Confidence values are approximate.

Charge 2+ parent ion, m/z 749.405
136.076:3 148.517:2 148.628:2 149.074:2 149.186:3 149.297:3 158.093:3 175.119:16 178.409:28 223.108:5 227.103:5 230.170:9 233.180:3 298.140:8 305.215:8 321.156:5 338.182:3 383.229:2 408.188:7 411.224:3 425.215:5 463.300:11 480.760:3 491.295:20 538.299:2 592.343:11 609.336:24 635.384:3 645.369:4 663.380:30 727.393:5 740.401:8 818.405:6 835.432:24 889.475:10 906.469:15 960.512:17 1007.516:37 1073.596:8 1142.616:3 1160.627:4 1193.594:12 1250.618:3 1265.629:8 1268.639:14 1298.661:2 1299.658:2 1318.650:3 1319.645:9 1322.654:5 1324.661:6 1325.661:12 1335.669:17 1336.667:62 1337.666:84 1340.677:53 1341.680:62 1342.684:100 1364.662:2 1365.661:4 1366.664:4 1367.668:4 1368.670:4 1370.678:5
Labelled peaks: 175.12: y1; 338.18: y2; 425.22: y3; 538.30: y4; 609.34: y5; 835.43: y7; 906.47: y8; 1007.52: y9; 491.30: b1; 592.34: b2; 663.38: b3; 889.48: b5; 960.51: b6; 1073.60: b7; 1160.63: b8; 158.09: y1-17; 321.16: y2-17; 408.19: y3-17; 818.41: y7-17; 645.37: b3-18; 1142.62: b8-18; 463.30: a1; 635.38: a3; 740.40: prec-18^2; 298.14: internal APE; 411.22: internal PEAI; 136.08: imm Y; 305.22: intact tag
Peptide: (tmtpro)-WTAPEAISYR, 99%
Formula: C63[13C]7H105N15[15N]2O19
Calculated monoisotopic mass: 1496.7948 Da
Intensity explained: 35%
Backbone bonds with an ion: 8 of 9
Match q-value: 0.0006
Organism: Homo sapiens
Precursor neutral mass: 1496.795 Da

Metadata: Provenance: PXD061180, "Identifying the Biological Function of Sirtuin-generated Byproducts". The sample comes from Homo sapiens. Recorded for this sample: strain: HCT116; material: cell lysate; extract: soluble fraction after 48-58 °C heat gradient; multiplexed treatments: water control, O-acetyl-ADP-ribose, ADP-ribose, nicotinamide, NAD, AMP (1 mM each). The digesting enzyme was trypsin. Spectra were recorded on Orbitrap Fusion Lumos using HCD fragmentation.